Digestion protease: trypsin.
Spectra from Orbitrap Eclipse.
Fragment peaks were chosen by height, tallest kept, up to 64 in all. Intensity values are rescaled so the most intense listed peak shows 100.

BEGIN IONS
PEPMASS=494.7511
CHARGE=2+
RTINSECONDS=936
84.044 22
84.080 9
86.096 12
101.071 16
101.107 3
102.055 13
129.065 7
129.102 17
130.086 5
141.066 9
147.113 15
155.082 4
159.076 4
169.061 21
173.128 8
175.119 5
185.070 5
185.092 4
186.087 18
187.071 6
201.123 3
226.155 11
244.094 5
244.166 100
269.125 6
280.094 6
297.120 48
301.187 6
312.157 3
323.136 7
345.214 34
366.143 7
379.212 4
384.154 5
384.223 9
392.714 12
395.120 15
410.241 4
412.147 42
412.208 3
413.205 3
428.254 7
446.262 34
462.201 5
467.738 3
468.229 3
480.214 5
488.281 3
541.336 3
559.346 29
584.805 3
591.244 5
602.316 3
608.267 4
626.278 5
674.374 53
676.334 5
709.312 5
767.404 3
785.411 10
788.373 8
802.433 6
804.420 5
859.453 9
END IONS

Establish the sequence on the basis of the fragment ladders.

Neutral mass 987.488 Da (precursor m/z 494.7511, 2+).

y ions: C-terminus first, starting mass water plus a proton (19.018):
y1 147.113: +128.095 = K
y2 244.166: +97.053 = P
y3 345.214: +101.048 = T
y4 446.262: +101.048 = T
y5 559.346: +113.084 = L/I
y6 674.374: +115.028 = D
y7 802.433: +128.059 = Q
y8 859.453: +57.020 = G
Spacing between the final y ion and MH+: 129.04 = E

The matched peptide is EGQDLTTPK, calculated mass 987.487 Da. The mass differences alone cannot distinguish L from I.

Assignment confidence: 99%
Interpreted peaks: y2+ (244.17); y6+ (674.37); b3-H2O+ (297.12); b4-H2O+ (412.15); y3+ (345.21); y4+ (446.26); y5+ (559.35); imm. E-H2O (84.04); b2-H2O+ (169.06); internal GQ (186.09); y1-H2O+ (129.10); imm. Q (101.07); y1+ (147.11); a1+ (102.06); y7-H2O++ (392.71); imm. L/I (86.10); y2-H2O+ (226.16); y7-NH3+ (785.41); y8+ (859.45); imm. K-NH3 (84.08); y4-H2O+ (428.25); y7+ (802.43); b2+ (187.07); y1-NH3+ (130.09); internal QD (244.09); b6-H2O+ (626.28); a2+ (159.08); y5-H2O+ (541.34); imm. K (101.11)